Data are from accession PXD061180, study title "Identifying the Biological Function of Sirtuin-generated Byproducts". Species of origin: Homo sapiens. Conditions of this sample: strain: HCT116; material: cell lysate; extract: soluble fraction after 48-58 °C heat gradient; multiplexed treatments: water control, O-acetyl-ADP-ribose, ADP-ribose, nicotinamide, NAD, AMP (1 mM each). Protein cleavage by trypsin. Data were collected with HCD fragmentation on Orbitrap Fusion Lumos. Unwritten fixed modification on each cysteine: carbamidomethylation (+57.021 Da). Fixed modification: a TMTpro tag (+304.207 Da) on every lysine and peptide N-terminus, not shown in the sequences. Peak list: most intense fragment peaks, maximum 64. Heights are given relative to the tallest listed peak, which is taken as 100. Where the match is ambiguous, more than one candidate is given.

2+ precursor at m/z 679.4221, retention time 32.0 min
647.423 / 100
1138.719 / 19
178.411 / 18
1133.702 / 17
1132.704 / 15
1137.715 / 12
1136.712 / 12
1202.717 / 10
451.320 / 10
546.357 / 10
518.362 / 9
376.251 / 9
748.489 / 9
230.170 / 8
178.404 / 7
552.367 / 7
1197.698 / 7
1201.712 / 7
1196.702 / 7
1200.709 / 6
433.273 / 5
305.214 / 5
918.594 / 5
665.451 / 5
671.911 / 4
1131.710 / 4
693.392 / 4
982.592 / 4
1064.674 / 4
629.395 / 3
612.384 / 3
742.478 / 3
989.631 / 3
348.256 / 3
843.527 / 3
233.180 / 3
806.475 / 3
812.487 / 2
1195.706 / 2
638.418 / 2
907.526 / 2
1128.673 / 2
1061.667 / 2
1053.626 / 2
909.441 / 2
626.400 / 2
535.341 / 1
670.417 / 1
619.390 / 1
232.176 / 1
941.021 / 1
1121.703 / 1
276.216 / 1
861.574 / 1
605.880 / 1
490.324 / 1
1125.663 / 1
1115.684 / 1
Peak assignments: intact tag = 305.214 | a1 = 348.256 | b1 = 376.251 | b2 = 433.273 | y1 = 451.320 | a3 = 518.362 | y2-NH3 = 535.341 | b3 = 546.357 | y2 = 552.367 | b4-CH4SO = 629.395 | precursor-CH4SO²⁺ = 647.423 | y3 = 665.451 | precursor-H2O²⁺ = 670.417 | b4 = 693.392 | b5-CH4SO = 742.478 | y4-CH4SO = 748.489 | b5 = 806.475 | y4 = 812.487 | b6-CH4SO = 843.527 | y5-CH4SO = 861.574 | b6 = 907.526 | y6-CH4SO = 918.594 | y6 = 982.592
Best candidate: AGIM(ox)LTK (confidence 99%)
Mods: oxidation on M4; Formula: C48[13C]14H110N10[15N]4O16S; Monoisotopic mass: 1356.8296 Da; Error: +0.0 ppm; Backbone bonds with an ion: 6 of 6; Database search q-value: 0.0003; Protein match: Trifunctional purine biosynthetic protein adenosine-3 (GART, P22102); Neutral mass: 1356.830 Da; Termini: one end was not made by the enzyme; Residues whose order the peaks leave open: none